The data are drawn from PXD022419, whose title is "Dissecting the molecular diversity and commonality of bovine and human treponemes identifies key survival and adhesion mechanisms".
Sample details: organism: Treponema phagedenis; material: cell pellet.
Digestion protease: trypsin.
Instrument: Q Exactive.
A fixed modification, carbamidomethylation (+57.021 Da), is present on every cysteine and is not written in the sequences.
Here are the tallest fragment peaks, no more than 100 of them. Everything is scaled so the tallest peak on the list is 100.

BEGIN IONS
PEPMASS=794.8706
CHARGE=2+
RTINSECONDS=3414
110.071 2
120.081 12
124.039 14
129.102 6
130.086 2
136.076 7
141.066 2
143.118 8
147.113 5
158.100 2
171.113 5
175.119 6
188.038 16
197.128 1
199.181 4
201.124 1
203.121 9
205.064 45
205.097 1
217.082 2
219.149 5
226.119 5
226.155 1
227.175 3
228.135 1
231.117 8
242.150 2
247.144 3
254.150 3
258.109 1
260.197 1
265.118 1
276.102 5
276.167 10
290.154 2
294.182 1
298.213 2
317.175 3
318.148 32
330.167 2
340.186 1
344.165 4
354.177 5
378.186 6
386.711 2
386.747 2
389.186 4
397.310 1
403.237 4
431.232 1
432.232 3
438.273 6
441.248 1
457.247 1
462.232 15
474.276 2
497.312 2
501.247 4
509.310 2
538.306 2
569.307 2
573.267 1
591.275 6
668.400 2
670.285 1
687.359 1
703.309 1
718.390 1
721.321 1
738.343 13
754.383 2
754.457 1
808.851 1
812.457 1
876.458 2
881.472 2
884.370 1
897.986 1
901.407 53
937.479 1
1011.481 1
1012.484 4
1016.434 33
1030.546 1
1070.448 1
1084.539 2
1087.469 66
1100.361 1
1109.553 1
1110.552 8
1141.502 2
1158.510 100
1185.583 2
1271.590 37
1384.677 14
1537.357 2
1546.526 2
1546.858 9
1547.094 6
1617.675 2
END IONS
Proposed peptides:
* GM[+15.9949]LLAADYFEGETR | 99%
Modified residues: oxidation on M2
Matched intensity: 69%
Bond coverage: 11 of 13
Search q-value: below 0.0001
Source protein: Methionine--tRNA ligase (metG, A0A0B7GWC0)
Position in protein: 678-691
Order not fixed by the main ion series: G1-M2, G11-E12
Fragment assignments: 175.119: y1; 276.167: y2; 462.232: y4; 591.275: y5; 738.343: y6; 901.407: y7; 1016.434: y8; 1087.469: y9; 1158.510: y10; 1271.590: y11; 1384.677: y12; 205.064: b2; 318.148: b3; 431.232: b4; 573.267: y5-H2O; 721.321: y6-NH3; 1070.448: y9-NH3; 141.066: b2-CH4SO; 254.150: b3-CH4SO; 438.273: b5-CH4SO; 509.310: b6-CH4SO; 290.154: a3; 403.237: a4; 199.181: int. LL-CO; 227.175: int. LL; 258.109: int. AAD; 298.213: int. LLA; 120.081: Imm-F; 136.076: Imm-Y